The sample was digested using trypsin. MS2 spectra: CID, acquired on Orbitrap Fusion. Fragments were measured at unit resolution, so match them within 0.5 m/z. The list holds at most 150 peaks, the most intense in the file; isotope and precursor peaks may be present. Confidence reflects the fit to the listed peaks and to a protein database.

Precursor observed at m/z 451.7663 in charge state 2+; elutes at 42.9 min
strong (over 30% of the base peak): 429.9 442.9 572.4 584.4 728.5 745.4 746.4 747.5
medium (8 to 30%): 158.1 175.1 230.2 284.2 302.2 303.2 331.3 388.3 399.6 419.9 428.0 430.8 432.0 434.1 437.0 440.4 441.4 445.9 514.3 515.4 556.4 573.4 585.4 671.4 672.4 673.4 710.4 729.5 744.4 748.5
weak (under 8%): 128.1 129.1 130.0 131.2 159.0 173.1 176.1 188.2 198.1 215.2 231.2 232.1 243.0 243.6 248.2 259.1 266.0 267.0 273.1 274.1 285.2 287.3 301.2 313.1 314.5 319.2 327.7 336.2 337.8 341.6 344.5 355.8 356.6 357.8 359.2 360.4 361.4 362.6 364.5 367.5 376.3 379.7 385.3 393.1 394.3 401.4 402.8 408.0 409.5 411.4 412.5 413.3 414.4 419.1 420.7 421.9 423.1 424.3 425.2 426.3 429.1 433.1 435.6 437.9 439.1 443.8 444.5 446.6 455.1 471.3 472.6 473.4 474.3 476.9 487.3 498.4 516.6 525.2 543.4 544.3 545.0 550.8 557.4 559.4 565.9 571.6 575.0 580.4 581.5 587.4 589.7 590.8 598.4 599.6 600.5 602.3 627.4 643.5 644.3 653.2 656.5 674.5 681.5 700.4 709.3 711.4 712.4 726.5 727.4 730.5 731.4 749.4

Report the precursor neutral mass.
The calculation (m/z − 1.00728) × 2 returns 901.518 Da.

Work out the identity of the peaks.
ion	m/z
parent-H2O(2+)	442.9
b4	584.4
y6	572.4
b6	728.5
b5	671.4
a4	556.4
y1	175.1
b1	331.3
y1-NH3	158.1
b4 M+1	585.4
y3-NH3	302.2
b2	388.3
b5 M+1	672.4
b6 M+1	729.5
y6 M+1	573.4
y5	515.4
b6-H2O	710.4
y3	319.2
y2	232.1
b6-H2O M+1	711.4

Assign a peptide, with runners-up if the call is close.
[+229.1629]-TGPVSGR
Certainty: very likely, 90%

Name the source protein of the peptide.
Probable E3 ubiquitin-protein ligase DTX2 (DTX2, Q86UW9), residues 207 to 213.

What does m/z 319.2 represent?
m/z 319.2 corresponds to y3, i.e. the last 3 residues (SGR), charge 1+.

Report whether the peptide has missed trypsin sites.
The peptide contains none.